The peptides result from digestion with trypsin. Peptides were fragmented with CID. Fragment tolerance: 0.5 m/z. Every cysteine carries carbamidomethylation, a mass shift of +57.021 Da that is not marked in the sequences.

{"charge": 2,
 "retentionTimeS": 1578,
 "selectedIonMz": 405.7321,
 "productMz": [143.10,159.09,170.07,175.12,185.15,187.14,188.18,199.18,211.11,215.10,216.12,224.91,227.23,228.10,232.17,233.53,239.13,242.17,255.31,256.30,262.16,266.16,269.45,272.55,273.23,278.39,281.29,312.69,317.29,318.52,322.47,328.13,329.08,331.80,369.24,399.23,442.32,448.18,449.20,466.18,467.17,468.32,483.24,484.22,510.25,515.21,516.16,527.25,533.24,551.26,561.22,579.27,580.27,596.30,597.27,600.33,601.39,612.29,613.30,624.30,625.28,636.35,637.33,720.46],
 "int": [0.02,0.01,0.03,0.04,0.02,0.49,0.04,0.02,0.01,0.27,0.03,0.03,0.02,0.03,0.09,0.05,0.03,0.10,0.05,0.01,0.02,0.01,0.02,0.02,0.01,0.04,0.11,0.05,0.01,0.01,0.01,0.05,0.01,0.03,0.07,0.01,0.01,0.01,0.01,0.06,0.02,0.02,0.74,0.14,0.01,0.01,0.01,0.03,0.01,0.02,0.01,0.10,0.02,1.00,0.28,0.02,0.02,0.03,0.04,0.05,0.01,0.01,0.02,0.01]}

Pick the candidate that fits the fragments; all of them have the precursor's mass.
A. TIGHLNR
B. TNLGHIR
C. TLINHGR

Chosen: C (TLINHGR). The number of matched b and y ions is 6 for A, 6 for B and 12 for C.

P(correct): 99%
Peak labels: 175.12 is y1, 232.17 is y2, 369.24 is y3, 483.24 is y4, 242.17 is y4 2+, 596.30 is y5, 215.10 is b2, 328.13 is b3, 579.27 is b5, 466.18 is y4-NH3, 281.29 is b5-H2O 2+, 187.14 is a2, 467.17 is y4-NH3 M+1, 484.22 is y4 M+1, 580.27 is b5 M+1, 597.27 is y5 M+1